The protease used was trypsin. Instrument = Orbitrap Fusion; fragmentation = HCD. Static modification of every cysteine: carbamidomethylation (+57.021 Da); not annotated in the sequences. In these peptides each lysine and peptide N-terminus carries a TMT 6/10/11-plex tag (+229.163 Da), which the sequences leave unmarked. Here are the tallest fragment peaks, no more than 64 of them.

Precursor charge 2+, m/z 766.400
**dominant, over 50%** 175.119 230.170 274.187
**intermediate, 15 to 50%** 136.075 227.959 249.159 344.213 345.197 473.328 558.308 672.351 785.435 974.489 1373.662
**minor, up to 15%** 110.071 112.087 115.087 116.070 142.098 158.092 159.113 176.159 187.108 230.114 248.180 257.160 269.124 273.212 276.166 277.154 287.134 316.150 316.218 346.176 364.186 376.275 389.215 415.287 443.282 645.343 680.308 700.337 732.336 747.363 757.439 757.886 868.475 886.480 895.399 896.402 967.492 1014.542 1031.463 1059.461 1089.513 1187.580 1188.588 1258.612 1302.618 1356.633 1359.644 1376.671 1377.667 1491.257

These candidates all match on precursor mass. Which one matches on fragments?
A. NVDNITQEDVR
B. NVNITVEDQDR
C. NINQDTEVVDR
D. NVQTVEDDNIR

The answer is A, NVDNITQEDVR.

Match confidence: secure, 99%
Interpreted peaks:
112.09 immonium R-NH3
158.09 y1-NH3
175.12 y1
230.11 TQ internal
230.17 intact tag
257.16 y2-NH3
274.19 y2
316.22 a1
344.21 b1
389.22 y3
415.29 a2
443.28 b2
558.31 b3
672.35 b4
747.36 y6
757.44 a5
757.89 precursor-NH3^2
785.44 b5
868.48 b6-H2O
886.48 b6
974.49 y8
1014.54 b7
1089.51 y9
1188.59 y10
1258.61 b9